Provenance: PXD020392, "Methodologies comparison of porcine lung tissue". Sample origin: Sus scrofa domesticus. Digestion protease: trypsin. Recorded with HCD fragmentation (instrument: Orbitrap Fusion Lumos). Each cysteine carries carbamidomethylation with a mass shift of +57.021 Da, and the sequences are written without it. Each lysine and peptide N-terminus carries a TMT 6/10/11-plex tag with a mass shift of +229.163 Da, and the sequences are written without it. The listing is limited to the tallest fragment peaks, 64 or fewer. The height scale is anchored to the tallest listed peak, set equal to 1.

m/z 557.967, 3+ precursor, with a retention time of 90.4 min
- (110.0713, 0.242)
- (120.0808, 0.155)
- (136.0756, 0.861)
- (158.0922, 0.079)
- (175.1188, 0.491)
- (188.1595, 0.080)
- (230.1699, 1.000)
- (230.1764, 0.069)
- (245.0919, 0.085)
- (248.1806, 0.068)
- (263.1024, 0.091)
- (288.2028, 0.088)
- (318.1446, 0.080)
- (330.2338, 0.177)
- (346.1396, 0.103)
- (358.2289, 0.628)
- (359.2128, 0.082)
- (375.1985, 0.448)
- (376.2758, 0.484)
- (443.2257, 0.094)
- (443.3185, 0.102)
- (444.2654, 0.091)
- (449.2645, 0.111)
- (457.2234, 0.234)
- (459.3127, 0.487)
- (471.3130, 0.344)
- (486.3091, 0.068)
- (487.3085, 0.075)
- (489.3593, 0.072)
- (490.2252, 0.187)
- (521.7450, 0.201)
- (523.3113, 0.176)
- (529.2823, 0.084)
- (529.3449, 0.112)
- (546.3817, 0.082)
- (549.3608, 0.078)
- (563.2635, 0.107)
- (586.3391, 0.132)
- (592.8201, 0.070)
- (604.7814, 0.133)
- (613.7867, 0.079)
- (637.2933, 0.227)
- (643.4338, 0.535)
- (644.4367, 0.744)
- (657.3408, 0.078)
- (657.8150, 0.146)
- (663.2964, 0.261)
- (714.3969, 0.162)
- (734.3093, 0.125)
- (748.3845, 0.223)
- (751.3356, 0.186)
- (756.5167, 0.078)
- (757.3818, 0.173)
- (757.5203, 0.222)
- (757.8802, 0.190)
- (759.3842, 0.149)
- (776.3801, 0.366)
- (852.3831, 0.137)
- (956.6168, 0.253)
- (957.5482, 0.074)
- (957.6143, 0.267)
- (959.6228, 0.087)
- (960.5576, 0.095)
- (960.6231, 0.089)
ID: no peptide assigned